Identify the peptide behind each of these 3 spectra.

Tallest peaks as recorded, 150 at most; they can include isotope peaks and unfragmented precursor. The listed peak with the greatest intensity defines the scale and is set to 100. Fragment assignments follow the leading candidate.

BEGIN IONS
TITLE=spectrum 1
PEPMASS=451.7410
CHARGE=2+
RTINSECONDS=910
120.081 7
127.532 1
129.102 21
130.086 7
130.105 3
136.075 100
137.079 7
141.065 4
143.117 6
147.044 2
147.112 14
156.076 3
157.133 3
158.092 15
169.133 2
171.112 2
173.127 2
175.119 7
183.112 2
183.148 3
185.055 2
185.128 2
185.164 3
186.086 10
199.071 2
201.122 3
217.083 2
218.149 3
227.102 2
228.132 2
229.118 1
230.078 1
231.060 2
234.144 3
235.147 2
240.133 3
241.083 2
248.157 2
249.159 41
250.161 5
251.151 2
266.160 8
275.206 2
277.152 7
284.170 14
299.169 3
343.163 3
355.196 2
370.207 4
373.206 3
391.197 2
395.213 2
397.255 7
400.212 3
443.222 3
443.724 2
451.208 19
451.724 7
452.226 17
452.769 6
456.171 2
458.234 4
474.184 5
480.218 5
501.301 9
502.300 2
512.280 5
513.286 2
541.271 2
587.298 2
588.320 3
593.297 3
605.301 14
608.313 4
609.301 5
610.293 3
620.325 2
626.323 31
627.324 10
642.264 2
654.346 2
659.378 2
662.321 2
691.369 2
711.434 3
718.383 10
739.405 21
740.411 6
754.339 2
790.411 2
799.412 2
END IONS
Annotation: 147.112 y1 +K, 284.170 y2 +H, 397.255 y3 +L, 512.280 y4 +D, 626.323 y5 +N, 739.405 y6 +L, 370.207 y6++, 277.152 b2 +YL, 391.197 b3 +N, 129.102 y1-H2O, 130.086 y1-NH3, 266.160 y2-H2O, 608.313 y5-H2O, 609.301 y5-NH3, 249.159 a2, 443.222 prec-NH3++, 201.122 internal-DL-CO, 228.132 internal-LN, 229.118 internal-DL, 230.078 internal-ND, 251.151 internal-LH, 480.218 internal-NDLH, 136.075 Imm-Y, 130.105 y1-H2O isotope, 137.079 Imm-Y isotope, 250.161 a2 isotope, 443.724 prec-NH3++ isotope, 513.286 y4 isotope, 627.324 y5 isotope, 740.411 y6 isotope
Shortlist:
1) YLNDLHK (99%)
Molecular formula: C41H63N11O12 | Share of listed intensity explained: 58% | Species: Caenorhabditis elegans

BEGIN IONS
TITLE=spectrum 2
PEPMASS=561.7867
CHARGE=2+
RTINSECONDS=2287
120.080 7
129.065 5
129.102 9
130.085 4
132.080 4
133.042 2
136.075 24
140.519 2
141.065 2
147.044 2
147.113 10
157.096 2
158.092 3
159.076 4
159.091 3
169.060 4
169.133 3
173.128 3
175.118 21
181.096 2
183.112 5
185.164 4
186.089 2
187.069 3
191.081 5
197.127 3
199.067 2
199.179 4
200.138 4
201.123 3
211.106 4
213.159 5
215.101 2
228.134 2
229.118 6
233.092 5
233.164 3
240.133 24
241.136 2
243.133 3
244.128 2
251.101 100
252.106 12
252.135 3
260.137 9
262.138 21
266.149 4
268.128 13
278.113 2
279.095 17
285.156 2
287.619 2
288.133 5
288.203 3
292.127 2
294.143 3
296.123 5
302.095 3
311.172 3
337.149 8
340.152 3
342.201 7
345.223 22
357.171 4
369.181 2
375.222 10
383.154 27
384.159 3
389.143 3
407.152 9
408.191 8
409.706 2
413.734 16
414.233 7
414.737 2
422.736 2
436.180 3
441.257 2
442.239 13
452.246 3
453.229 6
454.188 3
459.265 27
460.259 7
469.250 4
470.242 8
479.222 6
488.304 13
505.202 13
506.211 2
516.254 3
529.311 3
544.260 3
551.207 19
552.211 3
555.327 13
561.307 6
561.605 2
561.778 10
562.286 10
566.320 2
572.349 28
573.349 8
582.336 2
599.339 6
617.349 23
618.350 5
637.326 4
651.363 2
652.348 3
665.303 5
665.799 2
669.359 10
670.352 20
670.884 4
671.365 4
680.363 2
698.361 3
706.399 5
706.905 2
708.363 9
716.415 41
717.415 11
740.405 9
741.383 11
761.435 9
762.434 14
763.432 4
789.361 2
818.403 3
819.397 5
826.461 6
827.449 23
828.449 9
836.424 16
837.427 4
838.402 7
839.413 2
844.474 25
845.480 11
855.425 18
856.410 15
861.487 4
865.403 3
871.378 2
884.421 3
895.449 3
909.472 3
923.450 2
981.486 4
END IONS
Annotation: 147.113 y1 +K, 262.138 y2 +D, 375.222 y3 +L, 488.304 y4 +L, 617.349 y5 +E, 716.415 y6 +V, 844.474 y7 +Q, 422.736 y7++, 279.095 b2 +DY, 407.152 b3 +Q, 129.102 y1-H2O, 130.085 y1-NH3, 244.128 y2-H2O, 599.339 y5-H2O, 826.461 y7-H2O, 827.449 y7-NH3, 413.734 y7-H2O++, 389.143 b3-H2O, 251.101 a2, 342.201 internal-VEL, 136.075 Imm-Y, 252.106 a2 isotope, 414.233 y7-H2O++ isotope, 414.737 y7-H2O++ 2nd isotope, 618.350 y5 isotope, 717.415 y6 isotope, 828.449 y7-NH3 isotope, 845.480 y7 isotope
Shortlist:
1) DYQVELLDK (99%)
Molecular formula: C50H79N11O18 | Share of listed intensity explained: 37% | Species: Caenorhabditis elegans

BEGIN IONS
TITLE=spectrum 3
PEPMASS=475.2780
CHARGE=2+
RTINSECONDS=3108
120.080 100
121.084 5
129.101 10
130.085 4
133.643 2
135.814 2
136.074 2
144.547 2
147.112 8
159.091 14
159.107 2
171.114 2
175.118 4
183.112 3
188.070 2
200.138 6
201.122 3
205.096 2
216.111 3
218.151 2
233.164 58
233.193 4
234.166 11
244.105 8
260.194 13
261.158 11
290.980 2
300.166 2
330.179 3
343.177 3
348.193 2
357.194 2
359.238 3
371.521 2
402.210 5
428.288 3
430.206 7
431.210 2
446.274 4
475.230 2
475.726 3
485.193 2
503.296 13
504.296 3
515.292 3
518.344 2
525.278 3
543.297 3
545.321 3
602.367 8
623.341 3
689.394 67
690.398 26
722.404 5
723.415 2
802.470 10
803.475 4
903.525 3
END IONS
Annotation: 147.112 y1 +K, 260.194 y2 +L, 446.274 y3 +W, 503.296 y4 +G, 602.367 y5 +V, 689.394 y6 +S, 802.470 y7 +L, 261.158 b2 +FL, 348.193 b3 +S, 129.101 y1-H2O, 130.085 y1-NH3, 330.179 b3-H2O, 233.164 a2, 183.112 internal-LS-H2O, 201.122 internal-LS, 216.111 internal-GW-CO, 244.105 internal-GW, 343.177 internal-VGW, 357.194 internal-GWL, 430.206 internal-SVGW, 120.080 Imm-F, 159.091 Imm-W, 121.084 Imm-F isotope, 234.166 a2 isotope, 431.210 internal-SVGW isotope, 504.296 y4 isotope, 690.398 y6 isotope, 803.475 y7 isotope
Shortlist:
1) FLSVGWLK (99%)
Molecular formula: C48H72N10O10 | Share of listed intensity explained: 83% | Species: Caenorhabditis elegans

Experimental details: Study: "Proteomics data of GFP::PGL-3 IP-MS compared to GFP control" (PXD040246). organism=Caenorhabditis elegans. Sample conditions: material: embryos; treatment: heat stress (26 °C); extract: GFP-Trap immunoprecipitation. Protease: trypsin. Setup: Orbitrap Exploris 480, HCD.